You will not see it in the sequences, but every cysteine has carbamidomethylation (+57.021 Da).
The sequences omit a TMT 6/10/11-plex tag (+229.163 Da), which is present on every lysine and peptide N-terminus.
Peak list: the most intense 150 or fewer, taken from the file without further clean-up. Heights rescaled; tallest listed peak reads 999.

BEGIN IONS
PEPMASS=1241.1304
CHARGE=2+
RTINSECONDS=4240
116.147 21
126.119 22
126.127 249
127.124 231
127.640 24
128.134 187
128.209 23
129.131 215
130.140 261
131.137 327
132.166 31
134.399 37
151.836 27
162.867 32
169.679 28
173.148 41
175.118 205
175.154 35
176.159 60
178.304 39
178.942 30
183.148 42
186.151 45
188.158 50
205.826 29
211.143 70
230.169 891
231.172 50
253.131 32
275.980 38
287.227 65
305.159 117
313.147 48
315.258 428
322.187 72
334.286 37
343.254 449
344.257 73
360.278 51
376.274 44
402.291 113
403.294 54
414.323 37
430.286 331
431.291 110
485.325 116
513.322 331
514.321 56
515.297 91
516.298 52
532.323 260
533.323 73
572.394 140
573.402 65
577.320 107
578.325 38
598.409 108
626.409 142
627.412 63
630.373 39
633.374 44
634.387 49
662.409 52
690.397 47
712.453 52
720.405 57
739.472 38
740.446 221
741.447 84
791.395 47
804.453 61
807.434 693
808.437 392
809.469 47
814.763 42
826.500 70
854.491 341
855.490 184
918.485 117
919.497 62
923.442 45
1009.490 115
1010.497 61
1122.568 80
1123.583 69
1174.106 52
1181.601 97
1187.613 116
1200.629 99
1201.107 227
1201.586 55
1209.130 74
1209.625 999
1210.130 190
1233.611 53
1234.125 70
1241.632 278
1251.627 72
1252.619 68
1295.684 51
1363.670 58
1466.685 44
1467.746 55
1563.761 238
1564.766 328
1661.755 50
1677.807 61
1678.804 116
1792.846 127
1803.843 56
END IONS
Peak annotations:
- y1, 175.118
- y2, 322.187
- y4, 532.323
- y5, 633.374
- y6, 720.405
- y7, 807.434
- y9, 1009.490
- y10, 1122.568
- y11, 1251.627
- y13, 1466.685
- y14, 1563.761
- y15, 1677.807
- b1, 343.254
- b2, 430.286
- b3, 577.320
- b4, 690.397
- b5, 804.453
- b6, 918.485
- y2-NH3, 305.159
- y4-NH3, 515.297
- y11-H2O, 1233.611
- b3-CH4SO, 513.322
- b4-CH4SO, 626.409
- b5-CH4SO, 740.446
- b6-CH4SO, 854.491
- b10-CH4SO, 1295.684
- a1, 315.258
- a2, 402.291
- a4, 662.409
- p-CH4SO++, 1209.130
- intact tag, 230.169
- reporter ion, 126.119
- reporter ion, 126.127
- reporter ion, 127.124
- reporter ion, 128.134
- reporter ion, 129.131
- reporter ion, 130.140
- reporter ion, 131.137
- intact tag M+1, 231.172
- b1 M+1, 344.257
- a2 M+1, 403.294
- b2 M+1, 431.291
- b3-CH4SO M+1, 514.321
- y4-NH3 M+1, 516.298
- y4 M+1, 533.323
- b3 M+1, 578.325
- b4-CH4SO M+1, 627.412
- b5-CH4SO M+1, 741.447
- y7 M+1, 808.437
- b6-CH4SO M+1, 855.490
- y9 M+1, 1010.497
- y14 M+1, 1564.766
- y15 M+1, 1678.804
What it could be:
1. ISM[+15.9949]INNPSQEISDSSTPIFR (very high)
Modifications: oxidation on M3 | Calculated mass: 2480.2420 Da | Intensity explained: 67% | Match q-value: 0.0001 | Source protein: UDP-glucose:glycoprotein glucosyltransferase 1 (Uggt1, Q6P5E4) | Protein positions: 793-812 | Species: Mus musculus | Residues the ladder does not order: S8-Q9, S12-D13, P17-I18

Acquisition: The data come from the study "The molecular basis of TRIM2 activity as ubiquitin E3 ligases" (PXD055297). Organisms in this study: Homo sapiens and Mus musculus. Sample details: method: TMT isobaric labelling, high pH reversed-phase fractionation, nanoLC-MS/MS DDA; fraction: fraction 11. Proteins were digested with trypsin. The method of fragmentation was HCD.